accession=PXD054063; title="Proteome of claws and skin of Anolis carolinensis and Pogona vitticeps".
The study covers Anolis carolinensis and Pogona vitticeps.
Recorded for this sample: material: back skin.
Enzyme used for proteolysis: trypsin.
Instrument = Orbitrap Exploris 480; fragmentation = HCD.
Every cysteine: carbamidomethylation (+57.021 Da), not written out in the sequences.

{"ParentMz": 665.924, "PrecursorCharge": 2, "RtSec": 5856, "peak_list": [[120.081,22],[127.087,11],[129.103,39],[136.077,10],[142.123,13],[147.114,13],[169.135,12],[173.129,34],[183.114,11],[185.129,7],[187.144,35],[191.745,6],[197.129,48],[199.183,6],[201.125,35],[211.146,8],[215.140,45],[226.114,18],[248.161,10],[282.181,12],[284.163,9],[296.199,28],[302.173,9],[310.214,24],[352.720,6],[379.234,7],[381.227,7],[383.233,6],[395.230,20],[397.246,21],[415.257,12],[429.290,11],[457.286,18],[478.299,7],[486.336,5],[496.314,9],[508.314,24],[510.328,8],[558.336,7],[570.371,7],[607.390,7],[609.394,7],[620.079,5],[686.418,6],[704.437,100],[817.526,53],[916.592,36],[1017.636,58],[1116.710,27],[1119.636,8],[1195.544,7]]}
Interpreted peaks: 120.081 imm F | 129.103 y1-H2O | 147.114 y1 | 173.129 internal-TV-CO | 183.114 internal-TV-H2O | 187.144 a2 | 197.129 b2-H2O | 201.125 internal-TV | 211.146 internal-LP | 215.140 b2 | 248.161 y2 | 284.163 internal-TVT-H2O | 296.199 b3-H2O | 302.173 internal-TVT | 310.214 internal-VLP | 352.720 y6++ | 395.230 y3 | 397.246 b4-H2O | 415.257 b4 | 457.286 internal-PVLF | 496.314 b5-H2O | 508.314 y4 | 607.390 y5 | 609.394 b6-H2O | 704.437 y6 | 817.526 y7 | 916.592 y8 | 1017.636 y9 | 1116.710 y10
Top candidate: LTVTVLPVLFTK
How sure: 0.99
Competing matches: none found
Modifications: none | Molecular formula: C65H111N13O16 | Monoisotopic mass: 1329.8272 Da | Explained intensity: 81% | Species: Pogona vitticeps | Specificity: one end was not made by the enzyme | Order taken from the database: L1-T2